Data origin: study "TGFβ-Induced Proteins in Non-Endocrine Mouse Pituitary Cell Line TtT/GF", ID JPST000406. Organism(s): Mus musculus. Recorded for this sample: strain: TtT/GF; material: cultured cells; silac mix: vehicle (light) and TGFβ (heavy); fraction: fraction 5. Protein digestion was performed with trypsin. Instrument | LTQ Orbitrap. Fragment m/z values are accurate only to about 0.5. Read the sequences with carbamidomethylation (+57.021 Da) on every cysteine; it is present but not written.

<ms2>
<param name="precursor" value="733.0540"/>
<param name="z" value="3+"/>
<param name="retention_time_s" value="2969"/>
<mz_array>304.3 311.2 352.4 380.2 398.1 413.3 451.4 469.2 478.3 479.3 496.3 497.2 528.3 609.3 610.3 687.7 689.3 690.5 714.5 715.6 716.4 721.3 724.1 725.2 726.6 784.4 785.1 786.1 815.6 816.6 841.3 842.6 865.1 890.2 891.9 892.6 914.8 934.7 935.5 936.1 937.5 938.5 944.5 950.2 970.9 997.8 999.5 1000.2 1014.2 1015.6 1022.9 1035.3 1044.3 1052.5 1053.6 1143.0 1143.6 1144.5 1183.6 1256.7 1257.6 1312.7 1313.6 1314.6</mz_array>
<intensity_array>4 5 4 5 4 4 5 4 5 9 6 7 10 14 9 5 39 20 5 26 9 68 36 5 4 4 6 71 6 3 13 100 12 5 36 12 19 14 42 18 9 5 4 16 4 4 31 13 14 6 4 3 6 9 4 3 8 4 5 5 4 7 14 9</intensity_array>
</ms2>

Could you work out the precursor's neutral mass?
That works out to 2196.140 Da: (m/z − 1.00728) × 3.

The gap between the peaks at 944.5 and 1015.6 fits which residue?
The match is alanine (A): gap 71.1, residue mass 71.0.

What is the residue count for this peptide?
21 residues.

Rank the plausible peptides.
QAGASVLPVETEAQEHVVAQK(+6.02)
Chance of being right: 99%

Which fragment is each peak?
352.4 y(3)
451.4 y(4)
944.5 y(8)
1015.6 y(9)
786.1 y(14) 2+
842.6 y(15) 2+
891.9 y(16) 2+
935.5 y(17) 2+
999.5 y(19) 2+
311.2 b(4)-NH3
496.3 b(6)-H2O
497.2 b(6)-NH3
609.3 b(7)-H2O
865.1 b(17)-H2O 2+
914.8 b(18)-H2O 2+
950.2 b(19)-H2O 2+
1014.2 b(20)-H2O 2+